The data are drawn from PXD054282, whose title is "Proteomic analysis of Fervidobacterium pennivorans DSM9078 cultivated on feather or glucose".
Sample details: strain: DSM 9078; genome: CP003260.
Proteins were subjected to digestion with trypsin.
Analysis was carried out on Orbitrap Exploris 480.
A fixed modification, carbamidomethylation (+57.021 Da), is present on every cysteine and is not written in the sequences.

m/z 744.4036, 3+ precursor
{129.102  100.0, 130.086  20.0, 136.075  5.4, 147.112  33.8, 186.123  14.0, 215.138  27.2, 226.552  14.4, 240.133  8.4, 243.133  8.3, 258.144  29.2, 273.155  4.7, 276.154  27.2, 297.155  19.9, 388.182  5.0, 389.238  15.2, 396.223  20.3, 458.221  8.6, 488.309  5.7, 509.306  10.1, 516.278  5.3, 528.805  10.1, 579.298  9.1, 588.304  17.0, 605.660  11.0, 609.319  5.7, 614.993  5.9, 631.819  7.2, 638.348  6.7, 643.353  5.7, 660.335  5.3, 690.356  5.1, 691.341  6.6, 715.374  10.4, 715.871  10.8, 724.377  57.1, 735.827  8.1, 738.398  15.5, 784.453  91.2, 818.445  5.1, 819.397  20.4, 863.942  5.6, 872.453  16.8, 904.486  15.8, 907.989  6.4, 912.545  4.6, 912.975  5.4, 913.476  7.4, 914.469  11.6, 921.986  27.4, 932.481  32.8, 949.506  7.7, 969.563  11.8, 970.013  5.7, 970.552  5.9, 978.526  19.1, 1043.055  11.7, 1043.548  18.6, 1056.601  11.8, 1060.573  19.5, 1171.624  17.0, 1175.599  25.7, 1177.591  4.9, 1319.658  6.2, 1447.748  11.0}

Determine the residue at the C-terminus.
K, that is, lysine.

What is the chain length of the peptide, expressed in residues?
Peptide length = 19 residues.

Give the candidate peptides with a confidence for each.
EIYREQLKDSGKPAQVIEK - 99%

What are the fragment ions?
y1-H2O (129.102); y7 (784.453); b12^2+ (724.377); y1 (147.112); b7 (932.481); y2-H2O (258.144); b16^2+ (921.986); a2 (215.138); y2 (276.154); b9 (1175.599); b6 (819.397); int(PAQV) (396.223); y1-NH3 (130.086); int(PAQ) (297.155); b8 (1060.573); b17^2+ (978.526); b8-NH3 (1043.548); y11 (1171.624); b9^2+ (588.304); b15^2+ (872.453); a7 (904.486); precursor-H2O^3+ (738.398); y3 (389.238); int(GK) (186.123); y10 (1056.601); y9 (969.563); b18^2+ (1043.055); b7-H2O (914.469); b12 (1447.748); b12-NH3^2+ (715.871); b12-H2O^2+ (715.374); int(PAQVI) (509.306); y10^2+ (528.805); b9-H2O^2+ (579.298); b2 (243.133); b16-NH3^2+ (913.476); b10^2+ (631.819); int(PAQVIE) (638.348); b5 (691.341); b11 (1319.658); y4 (488.309); b17-NH3^2+ (970.013); b15-NH3^2+ (863.942); b16-H2O^2+ (912.975); immonium Y (136.075); b11^2+ (660.335); b3-H2O (388.182); int(SGK) (273.155); y8 (912.545)

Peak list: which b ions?
b2, b5, b6, b7, b8, b9, b10, b11, b12, b15, b16, b17 and b18.